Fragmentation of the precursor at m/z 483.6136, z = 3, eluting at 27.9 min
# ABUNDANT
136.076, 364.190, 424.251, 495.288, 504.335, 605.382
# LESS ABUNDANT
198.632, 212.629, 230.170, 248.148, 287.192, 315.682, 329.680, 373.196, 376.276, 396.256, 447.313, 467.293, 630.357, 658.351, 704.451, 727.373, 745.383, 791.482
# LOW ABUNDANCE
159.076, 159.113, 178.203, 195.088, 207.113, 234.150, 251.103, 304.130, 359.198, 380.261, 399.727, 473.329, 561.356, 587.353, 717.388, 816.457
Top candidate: [+229.1629]-GHAYSVTGAK[+229.1629], 99%
Modified residues: a TMT 6/10/11-plex tag on the N-terminus and a TMT 6/10/11-plex tag on K10; Elemental formula: C59[13C]8H107N15[15N]2O18; Calculated monoisotopic mass: 1447.8189 Da; Precursor mass error: +0.0 ppm; Intensity explained: 89%; Backbone bonds with an ion: 9 of 9; Measured neutral mass: 1447.819 Da; Order not shown by the fragments: none
Matched peaks: y1 at 376.28, y2 at 447.31, y3 at 504.34, y4 at 605.38, y5 at 704.45, y6 at 791.48, b1 at 287.19, b2 at 424.25, b2^2 at 212.63, b3 at 495.29, b3^2 at 248.15, b4 at 658.35, b4^2 at 329.68, b5 at 745.38, b5^2 at 373.20, b5-H2O at 727.37, b5-H2O^2 at 364.19, a2 at 396.26, a3 at 467.29, a4 at 630.36, a5 at 717.39, TG internal at 159.08, YS internal at 251.10, imm Y at 136.08, intact tag at 230.17

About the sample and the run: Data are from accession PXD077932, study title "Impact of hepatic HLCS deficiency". Origin (species): Mus musculus. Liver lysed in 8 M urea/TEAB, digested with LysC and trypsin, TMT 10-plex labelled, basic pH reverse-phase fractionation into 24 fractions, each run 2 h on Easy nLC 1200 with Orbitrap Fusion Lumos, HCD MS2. Conditions of this sample: run type: fraction series; material: liver; genotype: Hlcs floxed; time: 24 h fasted; tmt mix: eGFP-injected control and iCre-injected Hlcs liver knockout; fraction: 5. For digestion, trypsin was used. Tandem mass spectra were obtained on Orbitrap Fusion Lumos by means of HCD fragmentation.